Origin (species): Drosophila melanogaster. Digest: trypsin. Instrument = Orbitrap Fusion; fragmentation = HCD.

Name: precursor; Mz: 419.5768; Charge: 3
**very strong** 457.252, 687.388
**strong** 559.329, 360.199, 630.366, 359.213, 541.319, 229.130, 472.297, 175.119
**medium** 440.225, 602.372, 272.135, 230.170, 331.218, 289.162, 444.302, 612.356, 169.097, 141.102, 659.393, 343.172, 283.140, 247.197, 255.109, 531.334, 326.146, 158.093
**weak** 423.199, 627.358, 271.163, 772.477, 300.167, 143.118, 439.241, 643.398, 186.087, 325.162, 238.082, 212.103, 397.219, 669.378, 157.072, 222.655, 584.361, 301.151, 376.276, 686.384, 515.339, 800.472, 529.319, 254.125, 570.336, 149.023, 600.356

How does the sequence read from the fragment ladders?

Since the precursor at m/z 419.5768 has charge 3+, its neutral mass is 1255.709 Da.

y-ion series, C-terminus onward, starting at 19.018 (water plus a proton):
y1 175.119: +156.101 = R
y2 289.162: +114.043 = N
y3 360.199: +71.037 = A
y4 457.252: +97.053 = P
y5 570.336: +113.084 = L/I
y6 627.358: +57.022 = G
Difference between MH+ and the last y ion: 629.36 = residues not identified by this step

Beginning at a proton (1.007), read the b ions from the N-terminus:
b1 359.213: +358.206 = E with the terminal +229.16
b2 472.297: +113.084 = L/I
b3 559.329: +87.032 = S
b4 630.366: +71.037 = A
b5 687.388: +57.022 = G
b6 800.472: +113.084 = L/I

Peptide matched to the spectrum: (tmt)-EISAGIPANR, computed mass 1255.709 Da. The ladders do not distinguish L from I.

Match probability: 0.99
Marked peaks: 141.102: internal PA-CO; 158.093: y(1)-NH3; 169.097: internal PA; 175.119: y(1); 186.087: internal AN; 229.130: y(4)++; 230.170: tag ion; 272.135: y(2)-NH3; 283.140: internal PAN; 289.162: y(2); 331.218: a(1); 343.172: y(3)-NH3; 359.213: b(1); 360.199: y(3); 439.241: y(4)-H2O; 440.225: y(4)-NH3; 444.302: a(2); 457.252: y(4); 472.297: b(2); 531.334: a(3); 541.319: b(3)-H2O; 559.329: b(3); 570.336: y(5); 602.372: a(4); 612.356: b(4)-H2O; 627.358: y(6); 630.366: b(4); 659.393: a(5); 669.378: b(5)-H2O; 687.388: b(5); 772.477: a(6); 800.472: b(6)